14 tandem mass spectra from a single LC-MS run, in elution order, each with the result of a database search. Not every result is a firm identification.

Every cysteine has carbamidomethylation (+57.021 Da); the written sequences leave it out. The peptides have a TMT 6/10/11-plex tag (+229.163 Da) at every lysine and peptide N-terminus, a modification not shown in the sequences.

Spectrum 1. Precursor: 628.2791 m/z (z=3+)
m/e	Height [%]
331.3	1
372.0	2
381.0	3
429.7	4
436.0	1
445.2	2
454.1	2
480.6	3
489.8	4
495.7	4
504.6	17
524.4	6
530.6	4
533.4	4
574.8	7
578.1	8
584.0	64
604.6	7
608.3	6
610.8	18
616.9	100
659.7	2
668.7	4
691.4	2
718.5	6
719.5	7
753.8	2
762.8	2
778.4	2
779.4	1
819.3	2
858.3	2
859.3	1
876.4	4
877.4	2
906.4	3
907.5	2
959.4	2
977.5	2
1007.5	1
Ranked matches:
- TGSESSQTGTSTTS(ph)SR (35%)
- TGSESSQTGTSTTSS(ph)R (30%)
- TGSESSQTGTS(ph)TTSSR (10%)
- TGSESSQTGTSTT(ph)SSR (10%)
Too few site-determining ions to place the modification firmly.
Fragment assignments (first sequence): y8-H2O++ (429.7), b8++ or y10-H3PO4++ (504.6), y5-H3PO4 (533.4), b5 (691.4), y6 (718.5), y8 (876.4), y8 13C (877.4), b7 (906.4), b7 13C (907.5), y9 (977.5)

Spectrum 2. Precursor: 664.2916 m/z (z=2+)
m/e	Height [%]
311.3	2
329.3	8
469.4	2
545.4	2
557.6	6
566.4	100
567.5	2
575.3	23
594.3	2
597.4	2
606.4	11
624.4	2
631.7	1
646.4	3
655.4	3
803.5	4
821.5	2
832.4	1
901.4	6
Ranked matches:
- LGS(ph)QHS(ph)PGR (90%)
Backbone bonds with an ion: 2 of 8
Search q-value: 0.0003
Order not shown by the fragments: L1-H5, P7-R9
Fragment assignments: y3 (329.3), b3-H3PO4 (469.4), b4-H3PO4 (597.4), precursor-H2O++ (655.4), b5 (832.4), b6-H3PO4 (901.4)

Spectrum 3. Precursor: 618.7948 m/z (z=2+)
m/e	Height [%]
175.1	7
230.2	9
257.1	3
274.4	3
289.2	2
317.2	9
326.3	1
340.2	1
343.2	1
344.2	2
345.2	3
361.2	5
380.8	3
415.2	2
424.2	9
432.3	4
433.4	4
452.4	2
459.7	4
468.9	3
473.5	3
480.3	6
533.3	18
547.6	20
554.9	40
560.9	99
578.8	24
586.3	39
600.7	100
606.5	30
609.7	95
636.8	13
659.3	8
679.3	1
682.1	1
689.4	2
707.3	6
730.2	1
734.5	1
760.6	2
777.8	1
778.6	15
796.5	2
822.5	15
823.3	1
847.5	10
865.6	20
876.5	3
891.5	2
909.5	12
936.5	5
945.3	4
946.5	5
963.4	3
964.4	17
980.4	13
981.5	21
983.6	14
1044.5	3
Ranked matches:
- SYGS(ph)TASVR (98%)
Backbone bonds with an ion: 7 of 8
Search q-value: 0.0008
Order not shown by the fragments: G3-S4
Fragment assignments: y1 (175.1), y2-NH3 (257.1), y2 (274.4), a1 (289.2), b1 (317.2), y3-NH3 (344.2), y3 (361.2), y4 (432.3), b2 (480.3), y5 (533.3), b4-H3PO4 (606.5), precursor-H2O++ (609.7), y7-H3PO4 (659.3), b5-H3PO4 (707.3), b6-H3PO4 (778.6), y8-H3PO4 (822.5), y8-H3PO4 13C (823.3), b7-H3PO4 (865.6), b6 (876.5), b7-H2O (945.3), b7 (963.4), b8-H3PO4 (964.4), b8-H2O (1044.5)

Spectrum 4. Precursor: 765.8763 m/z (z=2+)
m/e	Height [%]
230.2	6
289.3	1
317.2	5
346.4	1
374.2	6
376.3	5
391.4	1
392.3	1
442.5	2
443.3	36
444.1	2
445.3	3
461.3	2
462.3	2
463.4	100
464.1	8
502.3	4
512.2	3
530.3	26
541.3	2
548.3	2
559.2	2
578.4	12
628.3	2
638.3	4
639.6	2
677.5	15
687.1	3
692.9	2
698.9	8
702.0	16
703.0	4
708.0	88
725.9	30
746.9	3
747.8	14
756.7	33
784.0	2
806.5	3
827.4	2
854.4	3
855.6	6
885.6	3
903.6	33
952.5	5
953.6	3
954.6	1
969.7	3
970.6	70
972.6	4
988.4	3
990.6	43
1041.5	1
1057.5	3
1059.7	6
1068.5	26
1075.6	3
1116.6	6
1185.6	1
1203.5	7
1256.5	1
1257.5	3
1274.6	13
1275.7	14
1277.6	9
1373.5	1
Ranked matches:
- SGSS(ph)PEVDSK (80%)
- SGS(ph)SPEVDSK (20%)
Too few site-determining ions to place the modification firmly.
Fragment assignments (first sequence): a1 (289.3), b1 (317.2), b2 (374.2), y1 (376.3), b3-H2O (443.3), y2-H2O (445.3), b3 (461.3), y2 (463.4), b4-H3PO4 (530.3), y3 (578.4), b4 (628.3), y4 (677.5), precursor-H2O++ (756.7), y5 (806.5), b6 (854.4), b7-H3PO4 (855.6), y6-H2O (885.6), y6 (903.6), b8-H3PO4 (970.6), y7-H3PO4 (972.6), b9-H3PO4 (1057.5), y8-H3PO4 (1059.7), b8 (1068.5), y9-H3PO4 (1116.6)

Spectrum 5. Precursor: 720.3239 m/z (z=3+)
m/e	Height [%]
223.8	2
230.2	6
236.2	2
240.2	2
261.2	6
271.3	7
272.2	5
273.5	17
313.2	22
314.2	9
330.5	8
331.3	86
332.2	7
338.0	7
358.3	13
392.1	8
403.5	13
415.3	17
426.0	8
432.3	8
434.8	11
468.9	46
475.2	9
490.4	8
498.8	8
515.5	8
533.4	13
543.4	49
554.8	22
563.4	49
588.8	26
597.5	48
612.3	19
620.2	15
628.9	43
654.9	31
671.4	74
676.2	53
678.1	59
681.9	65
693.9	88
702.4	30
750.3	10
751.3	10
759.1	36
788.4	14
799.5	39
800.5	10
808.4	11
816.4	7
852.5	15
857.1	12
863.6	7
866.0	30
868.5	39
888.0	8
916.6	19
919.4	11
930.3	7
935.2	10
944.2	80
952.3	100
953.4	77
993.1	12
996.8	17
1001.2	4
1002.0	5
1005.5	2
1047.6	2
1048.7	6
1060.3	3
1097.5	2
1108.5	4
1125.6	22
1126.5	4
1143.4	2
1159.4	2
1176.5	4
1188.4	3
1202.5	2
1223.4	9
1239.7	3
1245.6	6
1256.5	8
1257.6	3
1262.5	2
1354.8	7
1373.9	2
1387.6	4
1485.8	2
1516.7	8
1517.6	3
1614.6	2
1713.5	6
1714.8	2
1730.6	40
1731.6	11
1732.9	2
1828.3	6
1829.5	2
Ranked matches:
- GAGQQQS(ph)QEMMEVDRR (99%)
Backbone bonds with an ion: 13 of 15
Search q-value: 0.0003
Order not shown by the fragments: G1-A2, V13-D14
Fragment assignments: y4++ (273.5), y2-H2O (313.2), y2 (331.3), y5++ (338.0), b2 (358.3), y6++ (403.5), b3 (415.3), b7-H3PO4++ (434.8), y7++ (468.9), b8-H3PO4++ (498.8), a4 (515.5), y8++ (533.4), b4 (543.4), b9-H3PO4++ (563.4), y9-H2O++ or y9-NH3++ (588.8), y9++ (597.5), b9++ (612.3), b10-H3PO4++ (628.9), b5 (671.4), b10++ (678.1), b12-H3PO4++ (759.1), y6-NH3 (788.4), b6 (799.5), b6 13C (800.5), y14-H3PO4++ (852.5), b14-H3PO4++ (866.0), b7-H3PO4 (868.5), y15-H3PO4++ (888.0), y7-NH3 (919.4), b15-H3PO4++ (944.2), b15++ (993.1), b9-H3PO4 (1125.6), b9-H3PO4 13C (1126.5), b9 (1223.4), y10-H3PO4 (1262.5), b11-H3PO4 (1387.6), b11 (1485.8), b12-H3PO4 (1516.7), b12-H3PO4 13C (1517.6), b12 (1614.6)

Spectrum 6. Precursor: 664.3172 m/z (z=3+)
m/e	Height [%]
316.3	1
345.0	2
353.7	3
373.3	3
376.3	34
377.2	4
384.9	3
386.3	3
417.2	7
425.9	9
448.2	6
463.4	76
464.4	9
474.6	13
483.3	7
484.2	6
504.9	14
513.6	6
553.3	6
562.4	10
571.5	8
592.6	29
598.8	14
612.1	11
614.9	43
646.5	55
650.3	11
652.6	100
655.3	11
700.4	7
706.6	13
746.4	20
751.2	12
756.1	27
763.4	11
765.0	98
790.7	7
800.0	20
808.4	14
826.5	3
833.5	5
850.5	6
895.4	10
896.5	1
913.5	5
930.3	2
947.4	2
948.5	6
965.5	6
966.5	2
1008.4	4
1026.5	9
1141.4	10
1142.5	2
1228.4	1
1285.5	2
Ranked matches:
- SS(ph)PSTGSLDSGNESK (85%)
- S(ph)SPSTGSLDSGNESK (10%)
Too few site-determining ions to place the modification firmly.
Backbone bonds with an ion: 10 of 14
Order not shown by the fragments: S1-T5
Fragment assignments (first sequence): y4++ (353.7), y1 (376.3), y1 13C (377.2), b2-H3PO4 (386.3), y6++ (425.9), b7-H2O++ (448.2), y2 (463.4), y2 13C (464.4), b8-H2O++ (504.9), b8++ (513.6), a3 (553.3), b9-H2O++ (562.4), b9++ (571.5), y3 (592.6), y10++ (612.1), b10++ (614.9), b4-H2O (650.3), b12++ (700.4), y4 (706.6), b5-H2O (751.2), b13-H2O++ (756.1), y5 (763.4), b13++ (765.0), b14++ or b6-H2O (808.4), b6 (826.5), y6-NH3 (833.5), y6 (850.5), b7-H2O (895.4), b7-H2O 13C (896.5), b7 (913.5), y7-NH3 (948.5), y7 (965.5), y7 13C (966.5), b8-H2O (1008.4), b8 (1026.5), b9 (1141.4), b9 13C (1142.5), b11 (1285.5)

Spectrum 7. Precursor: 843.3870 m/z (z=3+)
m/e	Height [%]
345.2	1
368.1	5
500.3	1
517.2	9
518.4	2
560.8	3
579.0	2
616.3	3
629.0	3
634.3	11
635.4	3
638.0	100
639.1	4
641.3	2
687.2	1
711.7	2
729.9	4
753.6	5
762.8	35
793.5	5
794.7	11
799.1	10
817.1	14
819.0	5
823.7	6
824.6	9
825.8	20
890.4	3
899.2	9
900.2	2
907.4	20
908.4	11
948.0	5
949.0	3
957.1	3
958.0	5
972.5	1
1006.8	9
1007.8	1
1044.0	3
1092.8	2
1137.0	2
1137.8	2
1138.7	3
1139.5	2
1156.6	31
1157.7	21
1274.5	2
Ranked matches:
- DSSDSADGRAT(ph)PSENLVPSSAR (90%)
Backbone bonds with an ion: 6 of 21
Order not shown by the fragments: S2-D4, S5-D7, G8-R9, A10-T11, P12-V17, P18-R22
Fragment assignments: b1 (345.2), y5 (517.2), y5 13C (518.4), b9++ (560.8), b4 (634.3), b4 13C (635.4), b11-H3PO4++ (638.0), b13-H3PO4++ (729.9), y15-H3PO4++ (762.8), b14-H3PO4++ (794.7), y18-H3PO4++ (899.2), b7 (907.4), b7 13C (908.4), b17++ (1006.8), y11-H2O (1138.7), y11-H2O 13C (1139.5), y11 (1156.6), y11 13C (1157.7)

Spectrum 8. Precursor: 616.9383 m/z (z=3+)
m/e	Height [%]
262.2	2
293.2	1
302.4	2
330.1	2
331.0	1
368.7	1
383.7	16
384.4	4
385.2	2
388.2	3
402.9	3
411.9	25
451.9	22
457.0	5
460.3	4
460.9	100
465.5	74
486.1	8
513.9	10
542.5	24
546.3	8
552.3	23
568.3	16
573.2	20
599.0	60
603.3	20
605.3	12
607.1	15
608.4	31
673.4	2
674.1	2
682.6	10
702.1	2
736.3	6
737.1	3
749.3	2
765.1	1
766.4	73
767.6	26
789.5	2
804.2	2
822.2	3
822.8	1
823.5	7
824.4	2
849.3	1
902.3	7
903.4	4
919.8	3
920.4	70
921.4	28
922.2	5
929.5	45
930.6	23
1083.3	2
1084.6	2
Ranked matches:
- GTSQYYPSYSGS(ph)SR (55%)
- GTSQYYPSYSGSS(ph)R (30%)
- GTSQYYPSYS(ph)GSSR (15%)
Too few site-determining ions to place the modification firmly.
Fragment assignments (first sequence): b5++ (383.7), y8-H3PO4++ (411.9), y8-H2O++ (451.9), y8++ (460.9), b6++ (465.5), y4 (486.1), b7++ (513.9), y9++ (542.5), y5 (573.2), b4 (603.3), b10++ or y12-H3PO4++ (682.6), y6 (736.3), y6 13C (737.1), b5 (766.4), b5 13C (767.6), y7 (823.5), y7 13C (824.4), y8-H2O (902.3), y8-H2O 13C (903.4), y8 (920.4), y8 13C (921.4), b6 (929.5), b6 13C (930.6)

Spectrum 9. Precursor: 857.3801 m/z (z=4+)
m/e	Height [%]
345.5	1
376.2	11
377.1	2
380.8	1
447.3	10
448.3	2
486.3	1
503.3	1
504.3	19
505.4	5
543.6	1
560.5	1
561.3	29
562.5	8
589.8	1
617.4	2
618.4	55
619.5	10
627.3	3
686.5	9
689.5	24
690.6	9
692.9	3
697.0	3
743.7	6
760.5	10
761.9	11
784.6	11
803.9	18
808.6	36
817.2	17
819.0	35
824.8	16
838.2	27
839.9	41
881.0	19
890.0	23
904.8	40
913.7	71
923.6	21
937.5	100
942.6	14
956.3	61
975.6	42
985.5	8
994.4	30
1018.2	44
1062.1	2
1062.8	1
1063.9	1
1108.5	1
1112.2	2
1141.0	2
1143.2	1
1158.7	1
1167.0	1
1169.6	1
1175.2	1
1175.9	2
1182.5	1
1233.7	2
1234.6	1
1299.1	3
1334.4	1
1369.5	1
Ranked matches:
- LVEDERS(ph)DREETES(ph)SEGEEAAAGGGAK (30%)
- LVEDERSDREETES(ph)S(ph)EGEEAAAGGGAK (25%)
- LVEDERS(ph)DREETESS(ph)EGEEAAAGGGAK (20%)
- LVEDERS(ph)DREET(ph)ESSEGEEAAAGGGAK (10%)
Too few site-determining ions to place the modification firmly.
Fragment assignments (first sequence): y1 (376.2), y1 13C (377.1), y2 (447.3), y2 13C (448.3), y3 (504.3), y3 13C (505.4), y4 (561.3), y5 (618.4), y5 13C (619.5), b8++ (627.3), b4 (686.5), y6 (689.5), y6 13C (690.6), y19-H3PO4+++ (692.9), y7 (760.5), b20+++ (890.0), b22-H3PO4+++ (904.8), b21+++ (913.7), b23-H3PO4+++ (923.6), b22+++ (937.5), b24-H3PO4+++ or y9-H2O (942.6), b23+++ (956.3), b25+++ (994.4)

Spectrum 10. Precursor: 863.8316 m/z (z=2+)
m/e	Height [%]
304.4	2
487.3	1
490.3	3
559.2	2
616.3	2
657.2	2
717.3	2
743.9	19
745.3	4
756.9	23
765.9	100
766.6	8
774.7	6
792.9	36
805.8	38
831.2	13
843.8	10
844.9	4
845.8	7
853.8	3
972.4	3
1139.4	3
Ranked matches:
- GAEETS(ph)WS(ph)GEER (85%)
Backbone bonds with an ion: 5 of 11
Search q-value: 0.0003
Order not shown by the fragments: G1-E3, S6-W7, G9-R12
Fragment assignments: b3 (487.3), y4 (490.3), y5-H3PO4 (559.2), b4 (616.3), y5 (657.2), b5 (717.3), y6-H3PO4 (745.3), b7-H3PO4 (972.4), b8-H3PO4 (1139.4)

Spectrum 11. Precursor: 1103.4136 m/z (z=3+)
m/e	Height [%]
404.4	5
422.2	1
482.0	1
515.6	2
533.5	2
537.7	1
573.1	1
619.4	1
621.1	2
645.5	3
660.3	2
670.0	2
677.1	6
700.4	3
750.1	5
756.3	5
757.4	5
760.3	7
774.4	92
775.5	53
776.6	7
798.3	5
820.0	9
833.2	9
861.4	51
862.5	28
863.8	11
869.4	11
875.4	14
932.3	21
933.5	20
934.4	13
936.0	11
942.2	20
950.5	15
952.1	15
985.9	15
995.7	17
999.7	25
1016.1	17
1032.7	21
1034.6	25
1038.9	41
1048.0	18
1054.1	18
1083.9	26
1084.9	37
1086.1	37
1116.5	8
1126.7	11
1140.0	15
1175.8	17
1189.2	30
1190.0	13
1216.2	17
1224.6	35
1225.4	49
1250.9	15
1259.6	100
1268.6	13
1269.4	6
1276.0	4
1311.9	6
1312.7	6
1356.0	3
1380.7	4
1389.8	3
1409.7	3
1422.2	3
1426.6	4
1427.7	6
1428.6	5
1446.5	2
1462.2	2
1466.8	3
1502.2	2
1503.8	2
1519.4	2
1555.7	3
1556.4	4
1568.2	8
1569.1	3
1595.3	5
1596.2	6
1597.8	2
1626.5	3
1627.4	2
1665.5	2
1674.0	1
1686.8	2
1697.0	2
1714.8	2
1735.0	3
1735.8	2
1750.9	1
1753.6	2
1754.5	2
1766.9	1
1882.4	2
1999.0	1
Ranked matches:
- HDYDDS(ph)S(ph)EEQSAEDSYEASPGSETQR (90%)
Backbone bonds with an ion: 13 of 25
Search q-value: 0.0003
Order not shown by the fragments: H1-Y3, S6-E8, E9-Q10, S11-A12, Y16-E17, P20-E23, T24-R26
Fragment assignments: y3 (404.4), b8-H3PO4++ (621.1), b3 (645.5), y6-NH3 (660.3), b8++ (670.0), y7-H2O (756.3), b4 (760.3), y7 (774.4), y7 13C (775.5), b10++ (798.3), y8 (861.4), y8 13C (862.5), b5 (875.4), y9 (932.3), b13++ (942.2), b14-H3PO4++ (950.5), y18++ (985.9), b14++ (999.7), y20-H3PO4++ (1084.9), b17-H3PO4++ (1140.0), b18-H3PO4++ (1175.8), b17++ (1189.2), y11 (1224.6), y13-NH3 (1409.7), y13 (1426.6), y14 (1555.7), b12 (1753.6), b12 13C (1754.5)

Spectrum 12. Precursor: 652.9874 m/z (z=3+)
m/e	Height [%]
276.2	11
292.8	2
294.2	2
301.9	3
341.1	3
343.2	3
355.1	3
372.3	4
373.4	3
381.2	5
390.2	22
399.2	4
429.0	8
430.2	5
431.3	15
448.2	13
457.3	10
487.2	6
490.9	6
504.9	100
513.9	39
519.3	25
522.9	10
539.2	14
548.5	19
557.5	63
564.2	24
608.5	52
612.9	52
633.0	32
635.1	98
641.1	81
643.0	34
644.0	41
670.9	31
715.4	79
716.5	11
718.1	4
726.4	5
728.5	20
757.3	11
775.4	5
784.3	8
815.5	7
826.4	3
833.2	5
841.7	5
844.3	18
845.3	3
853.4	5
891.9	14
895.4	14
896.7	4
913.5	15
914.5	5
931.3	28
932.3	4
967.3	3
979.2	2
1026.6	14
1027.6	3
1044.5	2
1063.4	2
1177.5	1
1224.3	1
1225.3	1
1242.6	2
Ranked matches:
- SSTPLPTISSS(ph)AENTR (85%)
- SSTPLPTISS(ph)SAENTR (10%)
Too few site-determining ions to place the modification firmly.
Backbone bonds with an ion: 9 of 15
Order not shown by the fragments: S1-L5, P6-T7, S11-A12
Fragment assignments (first sequence): y2 (276.2), y3 (390.2), y8-H2O++ or b7++ (457.3), b3-H2O (487.2), b8-H2O++ (504.9), b8++ (513.9), y4 (519.3), y9++ (522.9), b9-H2O++ (548.5), b9++ (557.5), y10-H2O++ (564.2), y11-H2O++ (612.9), b12-H3PO4++ (670.9), b5 (715.4), b5 13C (716.5), y14-H3PO4++ (728.5), y6 (757.3), b13-H2O++ (775.4), b13++ (784.3), y7-H2O (826.4), y7 (844.3), y7 13C (845.3), b15++ (891.9), b7-H2O (895.4), b7 (913.5), b7 13C (914.5), y8 (931.3), y8 13C (932.3), b8 (1026.6), b8 13C (1027.6), y9 (1044.5), y11 (1242.6)

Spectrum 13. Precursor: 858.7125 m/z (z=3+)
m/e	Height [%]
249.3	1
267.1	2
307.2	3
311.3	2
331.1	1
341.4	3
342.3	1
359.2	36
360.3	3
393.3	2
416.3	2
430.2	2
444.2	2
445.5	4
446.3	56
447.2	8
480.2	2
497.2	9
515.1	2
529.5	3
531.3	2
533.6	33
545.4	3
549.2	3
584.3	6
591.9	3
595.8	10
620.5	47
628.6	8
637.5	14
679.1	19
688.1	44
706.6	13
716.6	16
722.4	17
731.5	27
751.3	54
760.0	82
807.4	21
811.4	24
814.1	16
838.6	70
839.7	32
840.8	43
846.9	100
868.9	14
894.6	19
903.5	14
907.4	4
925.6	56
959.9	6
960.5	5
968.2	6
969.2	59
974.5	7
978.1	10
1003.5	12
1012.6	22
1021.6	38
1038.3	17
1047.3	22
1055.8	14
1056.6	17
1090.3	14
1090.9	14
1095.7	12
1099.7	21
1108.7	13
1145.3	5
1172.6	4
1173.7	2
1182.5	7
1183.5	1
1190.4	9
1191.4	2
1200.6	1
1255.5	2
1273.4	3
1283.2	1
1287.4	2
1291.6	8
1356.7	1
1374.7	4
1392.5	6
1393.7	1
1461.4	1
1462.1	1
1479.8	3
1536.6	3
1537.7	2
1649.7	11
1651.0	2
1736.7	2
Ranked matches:
- SQS(ph)FNTDTTTSGISSMSSSPSR (75%)
- S(ph)QSFNTDTTTSGISSMSSSPSR (15%)
- SQSFNT(ph)DTTTSGISSMSSSPSR (5%)
Too few site-determining ions to place the modification firmly.
Fragment assignments (first sequence): y3-H2O (341.4), y3 (359.2), y3 13C (360.3), b2 (445.5), y4 (446.3), y4 13C (447.2), y5 (533.6), a3 (584.3), y12++ (591.9), b8++ (595.8), y6 (620.5), b11-H2O++ or a4 (731.5), y7 (751.3), b12-H2O++ (760.0), y8 (838.6), y8 13C (839.7), b14++ (868.9), b15-H2O++ (903.5), y9-H2O (907.4), y9 (925.6), b16-H2O++ (969.2), b6 (974.5), b16++ (978.1), b17-H2O++ (1012.6), b17++ (1021.6), y10 (1038.3), y11 (1095.7), b19-H2O++ (1099.7), b19++ (1108.7), b8-H2O (1172.6), b8-H2O 13C (1173.7), y12 (1182.5), y12 13C (1183.5), b8 (1190.4), b8 13C (1191.4), b9 (1291.6), b10-H2O (1374.7), b10 (1392.5), b11 (1479.8), b12 (1536.6), b12 13C (1537.7), b13 (1649.7)

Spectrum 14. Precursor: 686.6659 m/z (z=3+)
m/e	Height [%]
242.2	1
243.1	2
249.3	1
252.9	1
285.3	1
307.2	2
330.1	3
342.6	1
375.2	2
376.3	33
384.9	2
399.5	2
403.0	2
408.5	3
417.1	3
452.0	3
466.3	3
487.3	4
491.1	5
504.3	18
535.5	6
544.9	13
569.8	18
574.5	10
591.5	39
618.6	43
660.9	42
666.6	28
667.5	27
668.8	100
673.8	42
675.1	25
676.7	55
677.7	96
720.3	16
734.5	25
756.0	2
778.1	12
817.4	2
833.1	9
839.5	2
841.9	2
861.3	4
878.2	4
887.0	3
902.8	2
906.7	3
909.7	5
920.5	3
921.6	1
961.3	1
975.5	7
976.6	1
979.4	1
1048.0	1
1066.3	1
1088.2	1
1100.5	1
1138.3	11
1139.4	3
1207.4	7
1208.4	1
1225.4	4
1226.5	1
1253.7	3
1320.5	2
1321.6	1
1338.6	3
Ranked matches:
- AY(ph)STENYSLESQK (98%)
Backbone bonds with an ion: 8 of 12
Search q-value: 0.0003
Order not shown by the fragments: A1-E5
Fragment assignments: y1 (376.3), y6-H2O++ (452.0), y2-NH3 (487.3), y2 (504.3), b7++ (569.8), y3-NH3 (574.5), y3 (591.5), b9-H2O++ (660.9), y4 (720.3), b10++ (734.5), b11++ (778.1), b12-H2O++ (833.1), b12++ (841.9), b5 (861.3), y6 (920.5), y6 13C (921.6), b6 (975.5), b6 13C (976.6), b7 (1138.3), b7 13C (1139.4), b8-H2O (1207.4), b8-H2O 13C (1208.4), b8 (1225.4), b8 13C (1226.5), b9 (1338.6)

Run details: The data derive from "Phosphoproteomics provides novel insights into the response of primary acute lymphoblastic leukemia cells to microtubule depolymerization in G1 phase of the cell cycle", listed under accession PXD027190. The analysed material came from Homo sapiens. Recorded for this sample: strain: ALL-5 primary acute lymphoblastic leukemia cells; material: cells (G1 phase, elutriated); health: acute lymphoblastic leukemia; medium: Iscove's Modified Dulbecco's Medium with supplements; extract: phosphopeptide enriched (TiO2 and Fe-NTA). Digestion of the proteins employed trypsin. Spectra were acquired on Orbitrap Fusion Lumos. Fragment masses are of low resolution, good to about 0.5 m/z.